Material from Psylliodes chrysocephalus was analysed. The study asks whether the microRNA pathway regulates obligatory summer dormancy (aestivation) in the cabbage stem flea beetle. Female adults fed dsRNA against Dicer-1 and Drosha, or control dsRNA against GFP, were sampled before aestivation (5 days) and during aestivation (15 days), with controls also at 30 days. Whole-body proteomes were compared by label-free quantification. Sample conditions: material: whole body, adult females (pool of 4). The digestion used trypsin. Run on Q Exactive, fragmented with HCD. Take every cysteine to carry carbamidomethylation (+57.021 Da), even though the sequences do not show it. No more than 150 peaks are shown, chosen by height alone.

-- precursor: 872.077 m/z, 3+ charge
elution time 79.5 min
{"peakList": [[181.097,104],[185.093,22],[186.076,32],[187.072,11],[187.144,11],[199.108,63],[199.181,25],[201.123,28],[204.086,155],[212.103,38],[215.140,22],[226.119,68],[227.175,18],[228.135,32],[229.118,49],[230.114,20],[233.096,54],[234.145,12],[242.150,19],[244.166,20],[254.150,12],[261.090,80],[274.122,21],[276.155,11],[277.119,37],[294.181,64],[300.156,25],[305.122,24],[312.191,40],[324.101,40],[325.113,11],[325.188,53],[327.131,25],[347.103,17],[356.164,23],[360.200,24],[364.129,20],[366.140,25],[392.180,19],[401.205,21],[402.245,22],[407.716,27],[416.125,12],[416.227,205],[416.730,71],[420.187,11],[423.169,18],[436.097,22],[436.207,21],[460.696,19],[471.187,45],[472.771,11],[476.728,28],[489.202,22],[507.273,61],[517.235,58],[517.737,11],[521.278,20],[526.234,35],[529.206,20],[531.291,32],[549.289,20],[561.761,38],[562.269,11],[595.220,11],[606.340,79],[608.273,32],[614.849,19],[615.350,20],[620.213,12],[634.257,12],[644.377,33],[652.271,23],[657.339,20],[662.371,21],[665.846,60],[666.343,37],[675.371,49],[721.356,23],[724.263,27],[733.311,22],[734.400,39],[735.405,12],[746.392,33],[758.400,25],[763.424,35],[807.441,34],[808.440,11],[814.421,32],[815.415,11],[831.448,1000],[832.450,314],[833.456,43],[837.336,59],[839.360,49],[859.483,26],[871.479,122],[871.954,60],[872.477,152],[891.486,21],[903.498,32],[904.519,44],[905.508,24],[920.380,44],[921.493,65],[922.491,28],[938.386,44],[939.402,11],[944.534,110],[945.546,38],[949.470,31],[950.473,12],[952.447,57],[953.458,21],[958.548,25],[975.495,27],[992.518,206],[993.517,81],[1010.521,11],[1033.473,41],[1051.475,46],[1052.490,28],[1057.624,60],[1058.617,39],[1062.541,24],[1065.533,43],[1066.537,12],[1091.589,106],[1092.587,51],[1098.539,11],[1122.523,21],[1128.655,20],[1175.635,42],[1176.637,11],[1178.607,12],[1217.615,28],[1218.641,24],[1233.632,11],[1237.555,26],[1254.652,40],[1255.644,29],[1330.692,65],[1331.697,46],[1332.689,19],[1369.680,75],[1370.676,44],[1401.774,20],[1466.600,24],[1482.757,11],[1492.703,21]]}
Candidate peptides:
1. YCVGDEITIADCCLIPQVFNAR | 99%
Modifications: only the fixed ones; Molecular formula: C112H176N30O36S3; Monoisotopic mass: 2613.2026 Da; Matched intensity: 40%; Cleavages seen: 16 of 21; Protein's organism: Psylliodes chrysocephalus; Measured neutral mass: 2613.209 Da; Order taken from the database: Y1-C2, G4-D5, N20-R22
Fragment matches: 360.20 [y3 +NAR], 507.27 [y4 +F], 606.34 [y5 +V], 734.40 [y6 +Q], 831.45 [y7 +P], 416.23 [y7²⁺], 944.53 [y8 +I], 472.77 [y8²⁺], 1057.62 [y9 +L], 1492.70 [y12 +DCC], 1010.52 [y17²⁺], 324.10 [b2 +YC], 423.17 [b3 +V], 595.22 [b5 +GD], 724.26 [b6 +E], 837.34 [b7 +I], 938.39 [b8 +T], 1051.48 [b9 +I], 1122.52 [b10 +A], 1237.56 [b11 +D], 814.42 [y7-NH3], 407.72 [y7-NH3²⁺], 920.38 [b8-H2O], 1033.47 [b9-H2O], 300.16 [internal IAD], 325.19 [internal PQV], 347.10 [internal ADC], 401.21 [internal TIAD], 436.10 [internal DCC], 657.34 [internal PQVFNA], 416.73 [y7²⁺+i], 735.41 [y6+i], 832.45 [y7+i], 833.46 [y7+2i], 945.55 [y8+i]